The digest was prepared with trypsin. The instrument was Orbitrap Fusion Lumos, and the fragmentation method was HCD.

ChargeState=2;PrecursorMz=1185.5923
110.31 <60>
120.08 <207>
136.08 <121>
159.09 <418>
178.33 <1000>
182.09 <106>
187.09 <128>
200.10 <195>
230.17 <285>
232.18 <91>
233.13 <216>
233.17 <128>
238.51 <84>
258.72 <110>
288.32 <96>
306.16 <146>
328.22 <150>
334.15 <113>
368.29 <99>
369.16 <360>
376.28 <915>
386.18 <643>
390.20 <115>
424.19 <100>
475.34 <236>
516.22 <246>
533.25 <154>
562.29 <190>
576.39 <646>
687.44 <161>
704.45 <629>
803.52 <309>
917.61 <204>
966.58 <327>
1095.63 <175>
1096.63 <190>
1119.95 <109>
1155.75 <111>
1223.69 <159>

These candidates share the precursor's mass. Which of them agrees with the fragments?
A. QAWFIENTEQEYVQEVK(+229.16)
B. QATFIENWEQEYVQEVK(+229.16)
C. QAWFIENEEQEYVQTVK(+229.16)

Which one? C, QAWFIENEEQEYVQTVK(+229.16). Matched b and y ions: 5 for A, 3 for B and 11 for C.

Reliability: firm
What each peak is:
* 120.08 = imm. F
* 136.08 = imm. Y
* 159.09 = imm. W
* 182.09 = b2-18
* 200.10 = b2
* 230.17 = intact tag
* 306.16 = WF-28 internal
* 334.15 = WF internal
* 369.16 = b3-17
* 376.28 = y1
* 386.18 = b3
* 390.20 = FIE internal
* 475.34 = y2
* 516.22 = b4-17
* 533.25 = b4
* 576.39 = y3
* 704.45 = y4
* 803.52 = y5
* 966.58 = y6
* 1095.63 = y7
* 1096.63 = y7+i
* 1223.69 = y8